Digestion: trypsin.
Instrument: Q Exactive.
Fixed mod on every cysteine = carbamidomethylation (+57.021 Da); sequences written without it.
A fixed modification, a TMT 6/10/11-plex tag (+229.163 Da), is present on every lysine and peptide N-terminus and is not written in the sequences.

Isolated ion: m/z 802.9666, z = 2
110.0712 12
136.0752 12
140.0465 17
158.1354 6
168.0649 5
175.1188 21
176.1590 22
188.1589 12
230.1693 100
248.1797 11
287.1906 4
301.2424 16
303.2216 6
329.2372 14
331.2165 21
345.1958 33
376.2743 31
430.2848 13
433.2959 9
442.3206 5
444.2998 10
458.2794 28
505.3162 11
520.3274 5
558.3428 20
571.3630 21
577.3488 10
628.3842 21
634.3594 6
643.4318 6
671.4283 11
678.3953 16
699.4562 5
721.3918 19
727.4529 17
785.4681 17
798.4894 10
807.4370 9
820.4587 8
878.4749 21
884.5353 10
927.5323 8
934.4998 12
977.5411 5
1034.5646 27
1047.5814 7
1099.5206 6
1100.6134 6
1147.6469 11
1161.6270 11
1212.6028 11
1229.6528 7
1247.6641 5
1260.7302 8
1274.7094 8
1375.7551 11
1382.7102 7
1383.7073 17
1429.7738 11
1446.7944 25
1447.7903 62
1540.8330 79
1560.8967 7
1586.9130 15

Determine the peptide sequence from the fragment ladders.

For the precursor at m/z 802.9666 in charge state 2+, the neutral mass is 1603.919 Da.

The y series is read from the C-terminus and starts from water plus a proton (19.018):
y1 376.2743: +357.2565 = K(+229.16)
y2 433.2959: +57.0216 = G
y3 520.3274: +87.0315 = S
y4 577.3488: +57.0214 = G
y5 678.3953: +101.0465 = T
y6 807.4370: +129.0417 = E
y7 878.4749: +71.0379 = A
y8 977.5411: +99.0662 = V
y9 1034.5646: +57.0235 = G
y10 1147.6469: +113.0823 = L/I
y11 1260.7302: +113.0833 = L/I
Remaining mass between the last y ion and MH+: 344.20 = D with the terminal +229.16

b series | from N-terminus | start H+ (1.007):
b1 345.1958: +344.1885 = D with the terminal +229.16
b2 458.2794: +113.0836 = L/I
b3 571.3630: +113.0836 = L/I
b4 628.3842: +57.0212 = G
b5 727.4529: +99.0687 = V
b6 798.4894: +71.0365 = A
b7 927.5323: +129.0429 = E
b ion 1229.6528: +302.1205 = a gap that this step does not resolve
From the end of the b ladder to the whole peptide (MH+, less water): 357.26 = K(+229.16)

The spectrum matches DIIGVAETGSGK, whose calculated mass is 1603.919 Da. Caveat: nothing in these steps tells L from I.

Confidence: 0.99
Matched peaks:
ion	m/z
y1	376.2743
y2	433.2959
y3	520.3274
y4	577.3488
y5	678.3953
y6	807.4370
y7	878.4749
y8	977.5411
y9	1034.5646
y10	1147.6469
y11	1260.7302
b1	345.1958
b2	458.2794
b3	571.3630
b4	628.3842
b5	727.4529
b6	798.4894
b7	927.5323
b11	1229.6528
a2	430.2848
a5	699.4562
tag ion	230.1693